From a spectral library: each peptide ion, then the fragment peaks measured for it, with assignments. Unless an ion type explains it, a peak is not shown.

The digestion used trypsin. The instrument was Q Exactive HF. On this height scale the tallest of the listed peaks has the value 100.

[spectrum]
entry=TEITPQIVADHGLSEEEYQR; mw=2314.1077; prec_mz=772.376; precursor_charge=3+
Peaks
• 175.119: 6 (y1)
• 203.103: 48 (a2)
• 215.139: 17 (int(IT))
• 226.119: 31 (int(PQ))
• 231.098: 100 (b2)
• 339.204: 16 (int(PQI))
• 344.183: 19 (b3)
• 438.274: 8 (int(PQIV))
• 440.251: 7 (int(ITPQ))
• 445.230: 8 (b4)
• 766.852: 6 (y13 2+)
• 823.401: 19 (y14 2+)
• 926.942: 7 (y16-H2O 2+)
• 935.955: 89 (y16 2+)
• 940.401: 9 (y7)
• 986.467: 32 (y17 2+)
• 1043.014: 10 (y18 2+)
• 1110.506: 28 (y9)
• 1247.564: 26 (y10)
• 1362.579: 9 (y11)
• 1433.639: 22 (y12)
• 1532.708: 19 (y13)
Certainty: 0.99